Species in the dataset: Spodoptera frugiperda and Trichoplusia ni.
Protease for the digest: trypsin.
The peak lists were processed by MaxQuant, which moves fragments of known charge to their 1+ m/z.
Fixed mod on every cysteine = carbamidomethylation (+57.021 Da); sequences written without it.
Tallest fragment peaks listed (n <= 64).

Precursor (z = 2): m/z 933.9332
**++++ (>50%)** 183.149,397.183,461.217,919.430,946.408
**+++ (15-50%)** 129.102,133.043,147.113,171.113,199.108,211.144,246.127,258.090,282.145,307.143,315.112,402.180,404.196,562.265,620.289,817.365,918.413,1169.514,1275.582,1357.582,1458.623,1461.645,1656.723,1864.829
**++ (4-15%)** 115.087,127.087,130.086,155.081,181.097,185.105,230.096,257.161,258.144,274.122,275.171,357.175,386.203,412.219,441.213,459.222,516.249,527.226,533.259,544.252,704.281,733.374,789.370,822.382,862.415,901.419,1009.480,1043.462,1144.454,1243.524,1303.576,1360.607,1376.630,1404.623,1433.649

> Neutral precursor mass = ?
The expression (m/z − 1.00728) × 2 evaluates to 1865.852 Da.

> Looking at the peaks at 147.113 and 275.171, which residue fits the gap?
Gap 128.058: glutamine (Q), residue mass 128.059.

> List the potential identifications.
PLPTTGMCFELSEEQK [0.99]

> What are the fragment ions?
| m/z | ion |
|---|---|
| 147.113 | y1 |
| 275.171 | y2 |
| 533.259 | y4 |
| 620.289 | y5 |
| 733.374 | y6 |
| 862.415 | y7 |
| 1009.480 | y8 |
| 1169.514 | y9 |
| 1357.582 | y11 |
| 1458.623 | y12 |
| 1656.723 | y14 |
| 211.144 | b2 |
| 129.102 | y1-H2O |
| 130.086 | y1-NH3 |
| 257.161 | y2-H2O |
| 258.144 | y2-NH3 |
| 386.203 | y3-H2O |
| 183.149 | a2 |
| 357.175 | internal PTTG |
| 133.043 | imm C(cam) |